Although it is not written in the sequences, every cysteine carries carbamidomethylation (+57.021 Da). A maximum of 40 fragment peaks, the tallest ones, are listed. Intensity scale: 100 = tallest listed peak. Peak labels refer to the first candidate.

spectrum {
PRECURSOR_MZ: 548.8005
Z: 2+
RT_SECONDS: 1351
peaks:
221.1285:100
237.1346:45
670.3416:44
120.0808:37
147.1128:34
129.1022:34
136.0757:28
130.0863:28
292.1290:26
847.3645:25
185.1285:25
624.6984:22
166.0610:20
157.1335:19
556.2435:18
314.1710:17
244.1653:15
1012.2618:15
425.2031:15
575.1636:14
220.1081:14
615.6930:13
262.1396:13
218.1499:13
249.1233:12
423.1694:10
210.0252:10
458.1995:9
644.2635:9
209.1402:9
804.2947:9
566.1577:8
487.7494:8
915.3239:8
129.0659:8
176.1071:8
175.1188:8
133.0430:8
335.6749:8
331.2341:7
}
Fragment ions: imm(F) (120.0808); a2 (157.1335); y1 (175.1188); b2 (185.1285); b3 (314.1710); y5^2+ (335.6749); y5 (670.3416)
First choice: ALEIPFHNR
Certainty: 95%
Calculated monoisotopic mass: 1095.5825 Da
Backbone bonds with an ion: 4 of 8
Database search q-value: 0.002

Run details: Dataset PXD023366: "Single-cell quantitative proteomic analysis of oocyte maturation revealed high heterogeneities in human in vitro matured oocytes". The analysed material came from Homo sapiens. The sample: material: oocyte (single cell); time: metaphase II; treatment: in vivo maturation. Digest: trypsin. Acquisition details: instrument Q Exactive HF, fragmentation HCD.